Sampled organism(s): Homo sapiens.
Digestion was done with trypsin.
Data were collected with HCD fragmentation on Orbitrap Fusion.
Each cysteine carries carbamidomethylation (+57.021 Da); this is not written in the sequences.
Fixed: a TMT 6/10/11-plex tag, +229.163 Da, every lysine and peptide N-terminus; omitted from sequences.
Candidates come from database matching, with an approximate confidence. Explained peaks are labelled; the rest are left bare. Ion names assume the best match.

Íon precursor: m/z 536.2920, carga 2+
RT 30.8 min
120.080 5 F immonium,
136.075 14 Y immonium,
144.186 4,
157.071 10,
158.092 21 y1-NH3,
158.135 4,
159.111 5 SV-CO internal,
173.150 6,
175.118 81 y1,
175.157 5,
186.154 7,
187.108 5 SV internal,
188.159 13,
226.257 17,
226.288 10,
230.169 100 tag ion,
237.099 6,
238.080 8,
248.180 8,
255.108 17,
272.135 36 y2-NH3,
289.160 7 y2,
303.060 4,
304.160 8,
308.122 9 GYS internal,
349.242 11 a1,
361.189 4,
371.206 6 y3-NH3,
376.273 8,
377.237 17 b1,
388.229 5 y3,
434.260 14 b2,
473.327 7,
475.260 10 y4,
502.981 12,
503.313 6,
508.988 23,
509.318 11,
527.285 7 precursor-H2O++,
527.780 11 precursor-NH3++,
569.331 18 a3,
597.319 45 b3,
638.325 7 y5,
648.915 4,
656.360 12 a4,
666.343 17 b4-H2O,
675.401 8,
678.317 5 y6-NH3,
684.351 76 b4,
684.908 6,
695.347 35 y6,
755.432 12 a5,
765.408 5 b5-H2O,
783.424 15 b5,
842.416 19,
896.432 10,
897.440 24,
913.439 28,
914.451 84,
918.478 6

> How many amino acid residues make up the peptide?
7 residues in total.

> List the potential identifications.
FGYSVNR 99%

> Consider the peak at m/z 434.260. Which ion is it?
The peak at m/z 434.260 is assigned to b2, which represents the first 2 residues (FG), charge 1+.

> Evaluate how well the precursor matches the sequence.
Since the calculated m/z is 536.2929, the error works out to -1.6 ppm.